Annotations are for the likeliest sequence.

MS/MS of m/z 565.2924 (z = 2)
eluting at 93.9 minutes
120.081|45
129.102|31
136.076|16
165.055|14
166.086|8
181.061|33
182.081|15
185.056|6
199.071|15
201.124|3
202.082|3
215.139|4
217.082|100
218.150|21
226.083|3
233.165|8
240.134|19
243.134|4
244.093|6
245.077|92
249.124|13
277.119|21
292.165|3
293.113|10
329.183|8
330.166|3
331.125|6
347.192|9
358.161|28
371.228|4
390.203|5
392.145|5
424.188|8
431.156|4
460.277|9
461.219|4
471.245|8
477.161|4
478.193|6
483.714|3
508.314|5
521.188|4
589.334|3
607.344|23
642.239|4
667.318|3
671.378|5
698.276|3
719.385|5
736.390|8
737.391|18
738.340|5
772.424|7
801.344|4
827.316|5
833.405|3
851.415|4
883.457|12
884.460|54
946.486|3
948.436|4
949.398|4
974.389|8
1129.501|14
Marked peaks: 166.086 is y1 +F; 508.314 is y4 +KTL; 671.378 is y5 +Y; 772.424 is y6 +T; 245.077 is b2 +DE; 358.161 is b3 +L; 851.415 is b7; 833.405 is b7-H2O; 946.486 is b8-H2O; 217.082 is a2; 330.166 is a3; 120.081 is imm F; 136.076 is imm Y
Top hit: DELTYKTLF (99%)
PTMs: none; Elemental formula: C53H80N10O17; Calculated monoisotopic mass: 1128.5703 Da; Precursor mass error: -0.0 ppm; Share of listed intensity explained: 39%; Bond coverage: 6 of 8; From protein: Stabilin-1 (STAB1, Q9NY15); Location: 2361-2369; Precursor neutral mass: 1128.570 Da; Order not shown by the fragments: D1-E2, K6-T7
Likely also present: DEFEFLEKA, 2+, precursor 564.27. Ions: 218.150 is y2; 347.192 is y3; 392.145 is b3; 460.277 is y4; 521.188 is b4; 607.344 is y5; 736.390 is y6; 883.457 is y7

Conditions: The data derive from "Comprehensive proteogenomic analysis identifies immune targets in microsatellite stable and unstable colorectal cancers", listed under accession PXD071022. Source organism: Homo sapiens. Frozen tumour tissue was homogenised and lysed in CHAPS. MHC I complexes were immunoprecipitated with W6/32, eluted with acid and peptides desalted on C18 stage tips. Runs used a nanoLC Aurora 25 cm C18 column with a 106 min gradient on an Orbitrap Ascend in DDA mode. Sample conditions: material: primary tumor tissue (large intestine); clinical group: colorectal adenocarcinoma; extract: HLA class I peptides (W6/32 immunoprecipitation). Take into account that no protease digestion was applied to these peptides. Acquisition was done on Orbitrap Ascend.